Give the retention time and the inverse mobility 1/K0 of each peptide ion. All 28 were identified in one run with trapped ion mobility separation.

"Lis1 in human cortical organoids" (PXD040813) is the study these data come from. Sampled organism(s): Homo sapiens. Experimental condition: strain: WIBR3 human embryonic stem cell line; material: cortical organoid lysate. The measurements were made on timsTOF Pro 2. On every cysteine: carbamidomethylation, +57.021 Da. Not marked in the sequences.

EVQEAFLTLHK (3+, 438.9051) RT 39.8 min; 1/K0 = 0.721
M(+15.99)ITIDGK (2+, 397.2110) RT 15.0 min; 1/K0 = 0.707
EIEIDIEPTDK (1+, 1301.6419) RT 47.5 min; 1/K0 = 1.541
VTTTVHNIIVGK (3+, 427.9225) RT 26.3 min; 1/K0 = 0.735
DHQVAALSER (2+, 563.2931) RT 12.0 min; 1/K0 = 0.868
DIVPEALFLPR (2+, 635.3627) RT 75.5 min; 1/K0 = 0.884
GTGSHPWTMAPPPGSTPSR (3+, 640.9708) RT 32.9 min; 1/K0 = 0.779
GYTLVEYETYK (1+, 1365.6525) RT 45.2 min; 1/K0 = 1.533
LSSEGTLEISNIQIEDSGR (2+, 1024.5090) RT 56.1 min; 1/K0 = 1.137
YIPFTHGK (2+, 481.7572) RT 18.6 min; 1/K0 = 0.801
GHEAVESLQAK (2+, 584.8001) RT 9.5 min; 1/K0 = 0.860
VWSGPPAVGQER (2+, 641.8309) RT 32.2 min; 1/K0 = 0.894
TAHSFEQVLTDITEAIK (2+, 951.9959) RT 90.6 min; 1/K0 = 1.121
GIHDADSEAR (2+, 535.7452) RT 3.6 min; 1/K0 = 0.841
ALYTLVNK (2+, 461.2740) RT 32.6 min; 1/K0 = 0.775
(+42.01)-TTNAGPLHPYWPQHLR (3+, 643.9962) RT 52.4 min; 1/K0 = 0.835
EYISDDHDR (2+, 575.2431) RT 7.9 min; 1/K0 = 0.836
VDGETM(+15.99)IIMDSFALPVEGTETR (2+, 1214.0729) RT 79.6 min; 1/K0 = 1.225
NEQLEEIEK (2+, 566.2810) RT 21.5 min; 1/K0 = 0.859
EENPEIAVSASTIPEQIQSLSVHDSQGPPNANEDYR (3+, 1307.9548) RT 67.0 min; 1/K0 = 1.146
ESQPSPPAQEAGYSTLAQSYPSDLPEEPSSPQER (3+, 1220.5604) RT 57.1 min; 1/K0 = 1.093
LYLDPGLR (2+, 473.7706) RT 45.1 min; 1/K0 = 0.803
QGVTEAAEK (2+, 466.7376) RT 4.2 min; 1/K0 = 0.796
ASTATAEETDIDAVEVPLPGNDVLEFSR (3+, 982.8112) RT 79.2 min; 1/K0 = 1.000
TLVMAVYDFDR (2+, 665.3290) RT 61.5 min; 1/K0 = 0.933
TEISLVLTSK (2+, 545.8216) RT 46.7 min; 1/K0 = 0.854
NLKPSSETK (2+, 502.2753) RT 2.7 min; 1/K0 = 0.844
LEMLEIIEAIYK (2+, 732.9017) RT 97.6 min; 1/K0 = 0.958